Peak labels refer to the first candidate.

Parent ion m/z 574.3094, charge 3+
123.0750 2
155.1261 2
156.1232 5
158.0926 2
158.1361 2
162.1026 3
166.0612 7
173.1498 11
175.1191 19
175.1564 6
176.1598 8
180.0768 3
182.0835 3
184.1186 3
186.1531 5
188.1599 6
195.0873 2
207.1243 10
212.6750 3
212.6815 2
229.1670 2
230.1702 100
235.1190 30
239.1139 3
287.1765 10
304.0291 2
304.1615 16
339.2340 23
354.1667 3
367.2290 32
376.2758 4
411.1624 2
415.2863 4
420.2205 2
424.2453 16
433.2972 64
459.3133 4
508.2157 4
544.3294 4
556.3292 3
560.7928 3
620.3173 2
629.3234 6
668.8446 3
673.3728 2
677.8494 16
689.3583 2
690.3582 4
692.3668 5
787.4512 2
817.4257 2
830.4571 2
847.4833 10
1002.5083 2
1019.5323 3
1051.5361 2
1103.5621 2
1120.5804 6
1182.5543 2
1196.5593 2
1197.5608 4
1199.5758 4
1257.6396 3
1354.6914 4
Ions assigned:
mz,ion
175.1191,y(1) +R
304.1615,y(2) +E
847.4833,y(5) +GK[TMT6plex]E
424.2453,y(5)++
1019.5323,y(7) +GD
1120.5804,y(8) +T
560.7928,y(8)++
1257.6396,y(9) +H
629.3234,y(9)++
1354.6914,y(10) +P
677.8494,y(10)++
367.2290,b(1) +[TMT6plex]-H
184.1186,b(1)++
158.0926,y(1)-NH3
830.4571,y(5)-NH3
1002.5083,y(7)-NH3
1103.5621,y(8)-NH3
620.3173,y(9)-H2O++
668.8446,y(10)-H2O++
339.2340,a(1)
411.1624,int. HTGD
508.2157,int. PHTGD
544.3294,int. GK[TMT6plex]E
673.3728,int. GK[TMT6plex]EE
230.1702,cleaved tag
Likeliest peptide: [TMT6plex]-HPHTGDGK[TMT6plex]EER, 0.99
Formula: C67[13C]8H119N21[15N]2O23
Matched intensity: 54%
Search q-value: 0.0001
Protein match: Death-associated protein 1 (Dap, Q91XC8)
Position in protein: 30-40
Order taken from the database: G5-D6, G7-E9

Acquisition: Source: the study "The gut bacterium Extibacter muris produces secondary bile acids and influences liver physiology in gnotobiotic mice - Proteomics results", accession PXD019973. Material from Mus musculus was analysed. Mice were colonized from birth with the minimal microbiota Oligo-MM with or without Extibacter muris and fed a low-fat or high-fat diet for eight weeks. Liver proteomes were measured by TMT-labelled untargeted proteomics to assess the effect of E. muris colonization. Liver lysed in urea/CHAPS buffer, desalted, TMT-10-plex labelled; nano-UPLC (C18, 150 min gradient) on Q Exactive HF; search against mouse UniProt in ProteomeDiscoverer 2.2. Sample details: material: liver. Protein digestion was performed with trypsin. Mass spectrometer used: Q Exactive HF.